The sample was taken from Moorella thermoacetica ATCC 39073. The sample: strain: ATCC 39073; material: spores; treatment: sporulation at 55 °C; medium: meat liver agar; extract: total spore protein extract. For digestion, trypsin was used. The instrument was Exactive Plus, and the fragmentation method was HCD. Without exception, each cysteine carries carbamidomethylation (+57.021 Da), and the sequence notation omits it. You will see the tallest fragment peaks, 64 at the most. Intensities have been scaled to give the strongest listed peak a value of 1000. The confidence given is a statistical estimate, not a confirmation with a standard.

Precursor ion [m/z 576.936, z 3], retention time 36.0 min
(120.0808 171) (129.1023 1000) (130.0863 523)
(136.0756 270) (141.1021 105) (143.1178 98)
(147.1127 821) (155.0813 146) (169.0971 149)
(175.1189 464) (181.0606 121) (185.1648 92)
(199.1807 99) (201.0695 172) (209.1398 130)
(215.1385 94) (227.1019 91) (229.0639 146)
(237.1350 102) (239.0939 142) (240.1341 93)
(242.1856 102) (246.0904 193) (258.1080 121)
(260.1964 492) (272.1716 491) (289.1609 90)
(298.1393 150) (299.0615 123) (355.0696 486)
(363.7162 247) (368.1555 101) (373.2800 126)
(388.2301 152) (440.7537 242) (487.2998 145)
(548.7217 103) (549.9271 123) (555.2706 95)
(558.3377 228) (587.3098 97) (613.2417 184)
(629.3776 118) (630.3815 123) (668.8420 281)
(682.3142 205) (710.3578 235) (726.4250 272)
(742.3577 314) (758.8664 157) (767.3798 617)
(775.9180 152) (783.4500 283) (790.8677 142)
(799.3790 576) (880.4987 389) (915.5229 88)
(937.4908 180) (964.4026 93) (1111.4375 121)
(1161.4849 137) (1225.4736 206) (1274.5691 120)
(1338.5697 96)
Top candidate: MNM[Oxidation]YREEEQEIIK 99%
Matched intensity: 43%
Bond coverage: 8 of 12
Fragment annotation: 129.1023: y1-H2O, 130.0863: y1-NH3, 136.0756: Imm-Y, 147.1127: y1, 229.0639: b2-NH3, 242.1856: y2-H2O, 246.0904: b2, 260.1964: y2, 373.2800: y3, 587.3098: y9^2+, 630.3815: y5, 668.8420: y10^2+, 710.3578: y11-CH4SO^2+, 742.3577: y11^2+, 767.3798: y12-CH4SO^2+, 790.8677: y12-NH3^2+, 799.3790: y12^2+